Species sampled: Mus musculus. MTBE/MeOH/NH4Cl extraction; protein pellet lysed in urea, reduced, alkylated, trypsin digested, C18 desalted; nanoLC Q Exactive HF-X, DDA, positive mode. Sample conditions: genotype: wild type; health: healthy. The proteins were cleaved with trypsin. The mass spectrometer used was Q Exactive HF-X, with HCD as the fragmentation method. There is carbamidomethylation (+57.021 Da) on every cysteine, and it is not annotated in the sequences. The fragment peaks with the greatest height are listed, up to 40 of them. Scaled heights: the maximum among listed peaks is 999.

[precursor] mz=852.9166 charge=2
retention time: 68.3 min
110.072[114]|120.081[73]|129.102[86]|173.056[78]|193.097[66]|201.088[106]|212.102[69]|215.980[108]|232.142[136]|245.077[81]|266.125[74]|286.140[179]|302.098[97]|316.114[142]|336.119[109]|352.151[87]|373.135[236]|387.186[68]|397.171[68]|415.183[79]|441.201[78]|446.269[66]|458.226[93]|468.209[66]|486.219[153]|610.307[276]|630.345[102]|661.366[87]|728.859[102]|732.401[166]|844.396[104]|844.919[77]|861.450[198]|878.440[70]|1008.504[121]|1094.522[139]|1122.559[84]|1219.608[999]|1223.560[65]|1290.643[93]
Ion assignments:
| m/z | ion |
|---|---|
| 232.14 | y2 |
| 446.27 | y4 |
| 661.37 | y6 |
| 732.40 | y7 |
| 861.45 | y8 |
| 1008.50 | y9 |
| 1122.56 | y10 |
| 1219.61 | y11 |
| 610.31 | y11++ |
| 1290.64 | y12 |
| 286.14 | b3 |
| 415.18 | b4 |
| 486.22 | b5 |
| 844.40 | b8 |
| 397.17 | b4-H2O |
| 468.21 | b5-H2O |
| 387.19 | a4 |
| 458.23 | a5 |
| 173.06 | GD internal |
| 201.09 | EA internal |
| 212.10 | PN internal |
| 245.08 | DE internal |
| 302.10 | GDE internal |
| 316.11 | DEA internal |
| 373.14 | GDEA internal |
| 120.08 | immonium F |
Likeliest peptide: LGDEAPNFEANTTIGR
P(correct): 99%
Modifications: none
Chemical formula: C72H113N21O27
Error: +4.2 ppm
Matched intensity: 75%
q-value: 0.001
From protein: Peroxiredoxin-6 (Prdx6, O08709)
Residues: 7-22
Organism: Mus musculus
Neutral mass: 1703.819 Da
Termini: one end was not made by the enzyme
Order not fixed by the main ion series: L1-D3, N11-T12, T13-I14, G15-R16